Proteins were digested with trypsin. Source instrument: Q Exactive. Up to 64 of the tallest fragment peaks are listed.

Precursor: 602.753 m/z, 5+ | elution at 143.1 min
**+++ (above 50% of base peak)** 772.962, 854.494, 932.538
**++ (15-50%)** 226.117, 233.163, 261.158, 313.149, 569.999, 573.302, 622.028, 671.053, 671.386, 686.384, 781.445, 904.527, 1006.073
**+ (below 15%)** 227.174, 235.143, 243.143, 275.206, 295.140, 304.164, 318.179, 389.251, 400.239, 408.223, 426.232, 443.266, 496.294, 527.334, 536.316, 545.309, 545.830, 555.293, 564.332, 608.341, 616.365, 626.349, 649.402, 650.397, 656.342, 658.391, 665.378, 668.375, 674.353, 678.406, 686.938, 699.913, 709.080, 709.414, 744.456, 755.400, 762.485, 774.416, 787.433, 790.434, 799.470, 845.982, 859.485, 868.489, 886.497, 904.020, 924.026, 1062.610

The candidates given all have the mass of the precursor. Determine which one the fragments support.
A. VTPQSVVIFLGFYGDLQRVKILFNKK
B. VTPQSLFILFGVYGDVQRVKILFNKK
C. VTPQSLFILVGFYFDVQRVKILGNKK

(B)
Ion matches (b and y): 6 for A, 19 for B and 11 for C.

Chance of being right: 99%
Fragment assignments: internal PQ 226.117 | internal IL 227.174 | internal LF-28 233.163 | internal NK 243.143 | internal LF 261.158 | y2 275.206 | internal PQS-18 295.140 | internal FGV 304.164 | internal PQS 313.149 | internal LFG 318.179 | y3 389.251 | b4-18 408.223 | b4 426.232 | y4 536.316 | y14^3 569.999 | internal PQSLF 573.302 | b6-18 608.341 | y16^3 622.028 | b6 626.349 | y5 649.402 | y17^3 671.053 | y17^3 M+1 671.386 | internal PQSLFI 686.384 | y11^2 686.938 | y12^2 744.456 | b7-18 755.400 | y6 762.485 | y13^2 772.962 | y14-17^2 845.982 | y14^2 854.494 | b8-18 868.489 | b8 886.497 | y15^2 904.020 | y15^2 M+1 904.527 | y16-17^2 924.026 | y16^2 932.538 | y17^2 1006.073 | y18^2 1062.610